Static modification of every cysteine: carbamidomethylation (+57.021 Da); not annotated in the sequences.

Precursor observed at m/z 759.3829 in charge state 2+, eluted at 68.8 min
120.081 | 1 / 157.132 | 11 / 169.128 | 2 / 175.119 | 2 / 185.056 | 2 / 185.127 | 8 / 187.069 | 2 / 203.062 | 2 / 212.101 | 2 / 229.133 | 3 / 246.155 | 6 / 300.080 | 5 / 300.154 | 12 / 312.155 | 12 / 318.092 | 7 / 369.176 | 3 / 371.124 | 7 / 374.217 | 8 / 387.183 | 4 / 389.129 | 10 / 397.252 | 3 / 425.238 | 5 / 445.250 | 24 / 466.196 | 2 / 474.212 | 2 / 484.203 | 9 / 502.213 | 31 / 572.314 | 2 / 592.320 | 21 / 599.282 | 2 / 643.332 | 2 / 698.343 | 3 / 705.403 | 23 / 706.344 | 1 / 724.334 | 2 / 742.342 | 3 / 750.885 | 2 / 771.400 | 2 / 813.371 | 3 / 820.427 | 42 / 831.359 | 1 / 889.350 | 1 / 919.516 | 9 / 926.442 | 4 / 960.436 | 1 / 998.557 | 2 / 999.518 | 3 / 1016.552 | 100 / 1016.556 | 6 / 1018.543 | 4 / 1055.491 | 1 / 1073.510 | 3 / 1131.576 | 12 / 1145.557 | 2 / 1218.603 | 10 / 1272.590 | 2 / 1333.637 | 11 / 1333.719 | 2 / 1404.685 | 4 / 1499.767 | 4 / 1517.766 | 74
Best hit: IADSDPVDLFAQAR
Estimated confidence: 0.99
Mods: none
Calculated mass: 1516.7522 Da
Share of listed intensity explained: 74%
Order taken from the database: P6-V7
Interpreted peaks: immonium F 120.081, a2 157.132, y1 175.119, b2 185.127, y2-NH3 229.133, y2 246.155, internal DSD-H2O 300.080, b3 300.154, internal DPV 312.155, internal DSD 318.092, b4-H2O 369.176, y3 374.217, b4 387.183, internal ADSD 389.129, internal PVDL 425.238, y4 445.250, b5-H2O 484.203, b5 502.213, y5 592.320, b7 698.343, y6 705.403, b8 813.371, y7 820.427, b9 926.442, y9-H2O 998.557, y9-NH3 999.518, y9 1016.552, b10-H2O 1055.491, b10 1073.510, y10 1131.576, y11 1218.603, b12 1272.590, y12 1333.637, y13 1404.685

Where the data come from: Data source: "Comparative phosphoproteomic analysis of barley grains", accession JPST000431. Recorded for this sample: organism: Hordeum vulgare; material: seed embryo; extract: phosphopeptide enrichment (HAMMOC). Proteolysis: trypsin. These spectra were measured on TripleTOF 5600.